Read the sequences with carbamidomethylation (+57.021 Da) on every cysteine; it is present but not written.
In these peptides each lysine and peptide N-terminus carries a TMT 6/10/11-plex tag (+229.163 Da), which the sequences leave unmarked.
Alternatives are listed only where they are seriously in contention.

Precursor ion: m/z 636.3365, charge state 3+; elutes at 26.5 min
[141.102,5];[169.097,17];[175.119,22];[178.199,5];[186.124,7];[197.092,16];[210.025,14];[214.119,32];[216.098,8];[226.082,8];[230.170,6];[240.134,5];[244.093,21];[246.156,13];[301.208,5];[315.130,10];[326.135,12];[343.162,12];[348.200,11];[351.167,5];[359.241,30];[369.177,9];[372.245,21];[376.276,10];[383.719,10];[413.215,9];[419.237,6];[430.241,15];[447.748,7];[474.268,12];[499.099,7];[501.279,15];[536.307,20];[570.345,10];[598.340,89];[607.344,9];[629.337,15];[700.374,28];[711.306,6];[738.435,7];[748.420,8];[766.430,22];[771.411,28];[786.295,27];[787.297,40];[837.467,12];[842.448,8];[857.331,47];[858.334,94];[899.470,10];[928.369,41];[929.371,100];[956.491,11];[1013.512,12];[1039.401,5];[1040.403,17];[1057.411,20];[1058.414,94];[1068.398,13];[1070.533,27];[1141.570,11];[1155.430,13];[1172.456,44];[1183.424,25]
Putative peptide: AAPEPAAGGGGAAAQAPSAR
Confidence in the match: high
Could also be: none
Modifications: only the fixed ones; Chemical formula: C77[13C]4H132N25[15N]O27; Calculated mass: 1905.9860 Da; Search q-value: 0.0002; Source protein: Cardiolipin synthase (CMP-forming) (Crls1, Q80ZM8); Residues: 75-94; Order taken from the database: P3-E4, P5-A6, P17-S18
Marked peaks: 175.12 (y1), 214.12 (internal AAA), 230.17 (whole tag), 240.13 (internal PAA), 246.16 (y2), 301.21 (b1), 369.18 (internal EPAA), 372.25 (b2), 413.22 (y4-NH3), 430.24 (y4), 501.28 (y5), 570.35 (a4), 598.34 (b4), 629.34 (y6), 700.37 (y7), 738.44 (a6), 748.42 (b6-H2O), 766.43 (b6), 771.41 (y8), 837.47 (b7), 842.45 (y9), 899.47 (y10), 956.49 (y11), 1013.51 (y12), 1070.53 (y13), 1141.57 (y14)

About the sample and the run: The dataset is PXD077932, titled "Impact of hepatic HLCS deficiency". The sample material stems from Mus musculus. Cleavage enzyme: trypsin. Data were collected with HCD fragmentation on Orbitrap Fusion Lumos.